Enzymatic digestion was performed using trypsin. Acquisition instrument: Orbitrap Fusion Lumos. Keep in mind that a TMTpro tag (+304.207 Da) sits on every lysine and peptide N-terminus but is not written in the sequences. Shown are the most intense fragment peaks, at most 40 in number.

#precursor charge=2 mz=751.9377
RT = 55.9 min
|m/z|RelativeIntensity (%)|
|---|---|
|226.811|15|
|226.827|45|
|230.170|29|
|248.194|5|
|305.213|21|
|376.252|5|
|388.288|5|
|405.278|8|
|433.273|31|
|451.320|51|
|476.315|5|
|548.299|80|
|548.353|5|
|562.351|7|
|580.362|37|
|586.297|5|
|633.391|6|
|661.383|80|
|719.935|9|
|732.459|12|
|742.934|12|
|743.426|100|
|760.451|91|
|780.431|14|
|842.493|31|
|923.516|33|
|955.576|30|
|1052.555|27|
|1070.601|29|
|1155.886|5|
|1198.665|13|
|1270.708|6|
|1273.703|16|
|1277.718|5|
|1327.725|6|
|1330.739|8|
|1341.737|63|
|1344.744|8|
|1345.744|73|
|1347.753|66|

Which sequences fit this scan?
QDLVYEK (secure)

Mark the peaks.
743.426 y3
760.451 b4
661.383 b3
548.299 b2
451.320 y1
580.362 y2
923.516 b5
433.273 b1
842.493 y4
955.576 y5
1070.601 y6
1052.555 b6
305.213 whole tag
732.459 a4
742.934 parent-H2O++
405.278 a1
562.351 y2-H2O
633.391 a3

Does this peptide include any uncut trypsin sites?
The peptide contains none.

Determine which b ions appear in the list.
b1, b2, b3, b4, b5 and b6.

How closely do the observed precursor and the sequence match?
The calculated value is m/z 751.9391, and the resulting error is -1.9 ppm.